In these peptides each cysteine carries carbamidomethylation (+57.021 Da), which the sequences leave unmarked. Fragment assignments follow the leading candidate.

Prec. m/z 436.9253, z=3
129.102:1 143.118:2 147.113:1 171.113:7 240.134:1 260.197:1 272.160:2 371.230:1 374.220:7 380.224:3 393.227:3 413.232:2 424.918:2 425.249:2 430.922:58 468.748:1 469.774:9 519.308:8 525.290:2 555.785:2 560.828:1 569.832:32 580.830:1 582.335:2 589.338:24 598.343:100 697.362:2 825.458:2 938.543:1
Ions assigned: y1 = 147.113; y2 = 260.197; y5 = 582.335; y6 = 697.362; y7 = 825.458; y7++ = 413.232; y8 = 938.543; y8++ = 469.774; y9++ = 519.308; y10++ = 569.832; y10+++ = 380.224; y11++ = 598.343; b2 = 171.113; b3 = 272.160; b4 = 371.230; b10++ = 525.290; y1-H2O = 129.102; y10-H2O++ = 560.828; y11-H2O++ = 589.338; a2 = 143.118; precursor-H2O+++ = 430.922
Likeliest peptide: IGTVIKDNAHLK
Confidence in the match: high
PTMs: none
Molecular formula: C58H101N17O17
Calculated mass: 1307.7561 Da
Intensity explained: 93%
Neutral mass: 1307.754 Da
Order not shown by the fragments: N8-H10

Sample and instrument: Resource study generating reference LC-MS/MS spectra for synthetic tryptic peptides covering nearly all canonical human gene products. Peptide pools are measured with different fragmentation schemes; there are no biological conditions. Sample conditions: run type: standard. Fragmentation used: HCD. Source: synthetic peptides.